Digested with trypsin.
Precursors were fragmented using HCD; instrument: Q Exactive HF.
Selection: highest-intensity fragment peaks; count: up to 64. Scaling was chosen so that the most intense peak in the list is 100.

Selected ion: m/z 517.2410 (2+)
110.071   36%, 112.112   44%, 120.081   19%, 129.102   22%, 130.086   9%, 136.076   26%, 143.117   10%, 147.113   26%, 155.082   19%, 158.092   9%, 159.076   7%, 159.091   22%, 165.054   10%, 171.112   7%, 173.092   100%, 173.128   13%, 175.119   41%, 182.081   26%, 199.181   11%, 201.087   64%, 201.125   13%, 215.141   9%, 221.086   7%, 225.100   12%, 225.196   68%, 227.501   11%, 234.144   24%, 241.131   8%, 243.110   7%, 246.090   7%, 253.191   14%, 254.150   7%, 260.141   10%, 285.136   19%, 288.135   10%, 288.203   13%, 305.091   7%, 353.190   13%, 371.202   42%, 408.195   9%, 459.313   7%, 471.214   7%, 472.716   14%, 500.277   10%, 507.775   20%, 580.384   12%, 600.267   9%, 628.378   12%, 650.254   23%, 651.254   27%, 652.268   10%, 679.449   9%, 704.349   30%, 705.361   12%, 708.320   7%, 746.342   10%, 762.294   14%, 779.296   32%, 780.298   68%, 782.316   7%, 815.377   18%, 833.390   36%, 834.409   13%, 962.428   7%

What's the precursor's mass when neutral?
Using (m/z − 1.00728) × 2, the mass is 1032.467 Da.

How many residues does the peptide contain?
Number of residues: 8.

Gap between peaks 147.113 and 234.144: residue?
Gap of 87.031 observed, consistent with residue mass 87.032 for serine (S).

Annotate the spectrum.
- 110.071: immonium H
- 120.081: immonium F
- 129.102: y1-H2O
- 130.086: y1-NH3
- 147.113: y1
- 159.091: immonium W
- 173.092: a2
- 201.087: b2
- 234.144: y2
- 353.190: y3-H2O
- 371.202: y3
- 408.195: y6-H2O++
- 471.214: int WFH
- 472.716: y7-H2O++
- 704.349: y5
- 782.316: b6-H2O
- 815.377: y6-H2O
- 833.390: y6
- 962.428: y7

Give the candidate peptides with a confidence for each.
1) AEEWFHSK, 99%

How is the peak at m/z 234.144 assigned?
m/z 234.144 corresponds to y2, i.e. the last 2 residues (SK), charge 1+.

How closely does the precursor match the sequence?
Calculation gives m/z 517.2405, hence an error of +0.9 ppm.